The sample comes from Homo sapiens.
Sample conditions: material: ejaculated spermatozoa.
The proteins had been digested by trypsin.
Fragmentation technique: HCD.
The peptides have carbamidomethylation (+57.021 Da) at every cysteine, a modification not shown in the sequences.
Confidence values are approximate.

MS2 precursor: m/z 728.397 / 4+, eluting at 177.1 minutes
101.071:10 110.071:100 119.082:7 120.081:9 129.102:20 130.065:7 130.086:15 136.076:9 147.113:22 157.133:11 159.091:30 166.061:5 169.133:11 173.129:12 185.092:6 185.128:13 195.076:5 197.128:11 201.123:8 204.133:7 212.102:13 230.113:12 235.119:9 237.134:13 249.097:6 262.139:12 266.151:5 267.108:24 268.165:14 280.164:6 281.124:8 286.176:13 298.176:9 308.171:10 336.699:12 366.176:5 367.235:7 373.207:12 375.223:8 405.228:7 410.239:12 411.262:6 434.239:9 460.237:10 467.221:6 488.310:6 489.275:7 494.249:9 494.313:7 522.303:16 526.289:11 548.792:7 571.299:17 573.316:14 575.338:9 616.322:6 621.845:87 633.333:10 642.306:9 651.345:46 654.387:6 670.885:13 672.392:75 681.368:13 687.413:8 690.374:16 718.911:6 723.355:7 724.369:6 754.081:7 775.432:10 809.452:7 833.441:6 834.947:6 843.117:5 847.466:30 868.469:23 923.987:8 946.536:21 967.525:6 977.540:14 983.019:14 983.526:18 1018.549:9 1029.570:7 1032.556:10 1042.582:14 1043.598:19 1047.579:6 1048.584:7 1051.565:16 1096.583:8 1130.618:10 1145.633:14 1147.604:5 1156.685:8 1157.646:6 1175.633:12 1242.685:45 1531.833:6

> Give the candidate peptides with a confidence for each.
LATVHEPVVTQWAVHPPAPAHPSLLDK (confident, 99%)

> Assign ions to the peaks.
{"147.11": "y1", "262.14": "y2", "375.22": "y3", "488.31": "y4", "575.34": "y5", "672.39": "y6", "336.70": "y6++", "809.45": "y7", "405.23": "y7++", "977.54": "y9", "489.28": "y9++", "1048.58": "y10", "1145.63": "y11", "573.32": "y11++", "1242.69": "y12", "621.85": "y12++", "690.37": "y13++", "775.43": "y15++", "868.47": "y16++", "983.02": "y18++", "1032.56": "y19++", "1130.62": "y21++", "754.08": "y21+++", "185.13": "b2", "286.18": "b3", "522.30": "b5", "651.35": "b6", "847.47": "b8", "946.54": "b9", "1047.58": "b10", "1175.63": "b11", "681.37": "b12++", "1531.83": "b14", "834.95": "b15++", "967.53": "b18++", "1051.57": "b20++", "129.10": "y1-H2O", "130.09": "y1-NH3", "654.39": "y6-H2O", "923.99": "y17-NH3++", "268.17": "b3-H2O", "367.24": "b4-H2O", "633.33": "b6-H2O", "1029.57": "b10-H2O", "157.13": "a2", "169.13": "int. PV-CO", "173.13": "int. TV-CO", "185.09": "int. PS", "197.13": "int. PV", "201.12": "int. TV", "212.10": "int. TQ-H2O", "230.11": "int. TQ", "235.12": "int. HP", "237.13": "int. VH", "249.10": "int. HE-H2O", "266.15": "int. PPA", "267.11": "int. HE", "280.16": "int. PSL-H2O", "298.18": "int. PSL", "308.17": "int. AVH", "366.18": "int. VHE", "411.26": "int. PSLL", "434.24": "int. PPAPA", "467.22": "int. TVHE", "494.25": "int. WAVH", "526.29": "int. PSLLD", "571.30": "int. PPAPAH", "101.07": "immonium Q", "110.07": "immonium H", "159.09": "immonium W", "983.53": "y18++ iso1"}

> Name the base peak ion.
The m/z 110.071 peak is immonium H, meaning the immonium ion of histidine.